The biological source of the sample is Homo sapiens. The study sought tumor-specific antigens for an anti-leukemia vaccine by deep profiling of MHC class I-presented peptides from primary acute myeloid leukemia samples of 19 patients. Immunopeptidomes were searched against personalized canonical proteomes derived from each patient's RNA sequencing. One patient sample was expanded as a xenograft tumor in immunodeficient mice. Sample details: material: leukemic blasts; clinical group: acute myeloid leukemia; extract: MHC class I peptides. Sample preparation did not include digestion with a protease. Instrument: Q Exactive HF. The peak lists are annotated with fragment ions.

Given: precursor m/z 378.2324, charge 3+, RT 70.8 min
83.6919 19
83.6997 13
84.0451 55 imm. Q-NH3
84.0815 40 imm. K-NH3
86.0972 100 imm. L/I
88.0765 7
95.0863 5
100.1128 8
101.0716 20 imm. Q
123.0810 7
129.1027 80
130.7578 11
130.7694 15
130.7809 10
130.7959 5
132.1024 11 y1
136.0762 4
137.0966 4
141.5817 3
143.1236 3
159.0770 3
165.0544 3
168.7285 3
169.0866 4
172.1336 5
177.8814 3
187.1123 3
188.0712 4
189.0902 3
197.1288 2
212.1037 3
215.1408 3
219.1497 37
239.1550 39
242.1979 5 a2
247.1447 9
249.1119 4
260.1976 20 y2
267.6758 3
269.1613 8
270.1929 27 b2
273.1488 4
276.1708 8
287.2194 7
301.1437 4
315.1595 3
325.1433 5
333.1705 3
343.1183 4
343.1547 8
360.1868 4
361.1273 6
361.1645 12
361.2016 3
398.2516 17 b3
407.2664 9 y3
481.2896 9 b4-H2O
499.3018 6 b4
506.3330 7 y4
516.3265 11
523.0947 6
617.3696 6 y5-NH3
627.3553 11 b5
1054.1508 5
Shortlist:
#1 RLQTQVFKL: 99%
Modified residues: none
Formula: C52H89N15O13
Calculated monoisotopic mass: 1131.6764 Da
Share of listed intensity explained: 44%
Cleavages seen: 7 of 8
From protein: Small ribosomal subunit protein uS4 (RPS9, P46781)
Location: 109-117
Species: Homo sapiens
Residues the ladder does not order: R1-L2